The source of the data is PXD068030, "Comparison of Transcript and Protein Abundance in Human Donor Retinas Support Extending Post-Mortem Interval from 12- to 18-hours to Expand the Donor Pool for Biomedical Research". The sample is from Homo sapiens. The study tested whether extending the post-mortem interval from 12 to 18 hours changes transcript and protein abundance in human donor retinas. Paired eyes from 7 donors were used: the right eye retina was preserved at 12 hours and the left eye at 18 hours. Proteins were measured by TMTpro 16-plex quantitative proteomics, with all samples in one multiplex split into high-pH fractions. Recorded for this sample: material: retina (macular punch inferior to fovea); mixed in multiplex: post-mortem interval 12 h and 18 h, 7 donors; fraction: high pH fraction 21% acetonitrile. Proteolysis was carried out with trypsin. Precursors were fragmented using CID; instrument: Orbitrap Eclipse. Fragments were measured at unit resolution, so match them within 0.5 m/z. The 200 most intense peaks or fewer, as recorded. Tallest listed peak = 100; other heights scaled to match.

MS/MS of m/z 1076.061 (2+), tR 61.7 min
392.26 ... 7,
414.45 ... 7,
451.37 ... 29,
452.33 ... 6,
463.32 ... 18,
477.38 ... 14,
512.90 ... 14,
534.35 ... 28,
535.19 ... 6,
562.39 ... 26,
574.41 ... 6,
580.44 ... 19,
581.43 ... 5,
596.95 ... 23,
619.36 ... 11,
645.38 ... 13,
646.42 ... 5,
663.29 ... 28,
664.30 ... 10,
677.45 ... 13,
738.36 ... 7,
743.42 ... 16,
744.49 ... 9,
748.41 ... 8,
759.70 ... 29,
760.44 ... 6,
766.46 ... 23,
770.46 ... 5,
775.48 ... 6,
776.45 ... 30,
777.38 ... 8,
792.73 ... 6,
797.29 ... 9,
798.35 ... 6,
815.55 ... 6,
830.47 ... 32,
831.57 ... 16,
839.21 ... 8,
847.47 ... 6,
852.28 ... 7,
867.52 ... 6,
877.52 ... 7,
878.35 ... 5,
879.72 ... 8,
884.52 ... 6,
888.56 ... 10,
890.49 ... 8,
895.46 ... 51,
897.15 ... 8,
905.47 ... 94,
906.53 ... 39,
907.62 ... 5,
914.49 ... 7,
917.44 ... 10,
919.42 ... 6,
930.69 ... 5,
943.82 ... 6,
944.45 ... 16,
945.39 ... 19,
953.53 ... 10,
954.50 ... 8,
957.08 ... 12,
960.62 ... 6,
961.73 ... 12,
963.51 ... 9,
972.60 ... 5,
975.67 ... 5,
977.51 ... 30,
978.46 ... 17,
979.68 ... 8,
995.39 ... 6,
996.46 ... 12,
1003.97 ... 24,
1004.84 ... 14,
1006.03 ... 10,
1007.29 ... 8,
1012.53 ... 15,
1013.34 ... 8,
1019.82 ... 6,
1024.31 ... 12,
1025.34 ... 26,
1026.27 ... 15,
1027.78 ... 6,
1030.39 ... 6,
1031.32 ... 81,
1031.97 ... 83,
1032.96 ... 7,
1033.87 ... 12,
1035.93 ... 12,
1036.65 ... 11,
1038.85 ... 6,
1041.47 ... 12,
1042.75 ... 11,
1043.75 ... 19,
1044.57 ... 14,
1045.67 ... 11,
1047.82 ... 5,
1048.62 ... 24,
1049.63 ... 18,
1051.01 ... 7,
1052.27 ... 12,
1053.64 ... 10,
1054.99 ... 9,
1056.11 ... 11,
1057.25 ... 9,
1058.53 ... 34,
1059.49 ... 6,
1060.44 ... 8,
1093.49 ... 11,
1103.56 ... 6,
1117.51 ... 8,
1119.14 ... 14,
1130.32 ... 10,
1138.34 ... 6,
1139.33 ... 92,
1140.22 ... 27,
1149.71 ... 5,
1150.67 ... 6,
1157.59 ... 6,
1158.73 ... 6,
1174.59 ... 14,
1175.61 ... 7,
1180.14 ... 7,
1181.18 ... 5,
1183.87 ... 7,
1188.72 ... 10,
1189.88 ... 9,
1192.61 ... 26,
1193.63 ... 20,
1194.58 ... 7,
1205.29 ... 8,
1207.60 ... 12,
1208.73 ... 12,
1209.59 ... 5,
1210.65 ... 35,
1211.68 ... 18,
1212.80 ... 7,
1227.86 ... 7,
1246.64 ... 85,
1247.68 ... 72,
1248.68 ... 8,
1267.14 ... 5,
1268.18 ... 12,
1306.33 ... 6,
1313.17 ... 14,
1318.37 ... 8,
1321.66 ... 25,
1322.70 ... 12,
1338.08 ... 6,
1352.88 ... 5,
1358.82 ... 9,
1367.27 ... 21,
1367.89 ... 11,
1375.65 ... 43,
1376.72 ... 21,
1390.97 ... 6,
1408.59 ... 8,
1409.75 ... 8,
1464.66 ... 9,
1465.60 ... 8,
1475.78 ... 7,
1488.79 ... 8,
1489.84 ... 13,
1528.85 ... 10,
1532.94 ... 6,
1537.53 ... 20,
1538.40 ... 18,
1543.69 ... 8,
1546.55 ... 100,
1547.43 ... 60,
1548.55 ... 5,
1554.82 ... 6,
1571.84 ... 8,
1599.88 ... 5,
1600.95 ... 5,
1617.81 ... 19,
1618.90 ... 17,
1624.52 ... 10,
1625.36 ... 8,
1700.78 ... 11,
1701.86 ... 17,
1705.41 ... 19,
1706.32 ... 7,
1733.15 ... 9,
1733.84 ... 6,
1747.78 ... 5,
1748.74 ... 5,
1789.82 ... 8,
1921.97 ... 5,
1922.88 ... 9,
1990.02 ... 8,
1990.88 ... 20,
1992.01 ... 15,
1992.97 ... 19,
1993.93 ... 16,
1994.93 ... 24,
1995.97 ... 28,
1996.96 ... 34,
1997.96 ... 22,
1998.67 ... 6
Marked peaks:
905.47 b5
1246.64 y8
1247.68 y8 isotope
1375.65 y9
906.53 b5 isotope
830.47 y4
776.45 b4
977.51 y5
451.37 y1
534.35 b2
663.29 b3
562.39 y2-H2O
1321.66 b9
1048.62 y6
1376.72 y9 isotope
1617.81 y11
580.44 y2
1049.63 y6 isotope
978.46 y5 isotope
1618.90 y11 isotope
831.57 y4 isotope
743.42 y3
1174.59 b8
645.38 b3-H2O
1322.70 b9 isotope
1700.78 b12
664.30 b3 isotope
744.49 y3 isotope
1488.79 y10
748.41 a4
777.38 b4 isotope
1571.84 b11
1175.61 b8 isotope
877.52 a5
1103.56 b7
535.19 b2 isotope
1554.82 b11-NH3
452.33 y1 isotope
1157.59 b8-NH3
1600.95 y11-H2O isotope
581.43 y2 isotope
1149.71 y7
1599.88 y11-H2O
Potential peptides:
  [+304.2071]-NDEIEPTAFSYEK[+304.2071] [0.99]
PTMs: a TMTpro tag on the N-terminus and a TMTpro tag on K13
Molecular formula: C84[13C]14H149N17[15N]4O32
Theoretical neutral mass: 2150.1029 Da
Matched intensity: 30%
Cleavages seen: 11 of 12
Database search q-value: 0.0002
Organism: Homo sapiens
Order taken from the database: N1-D2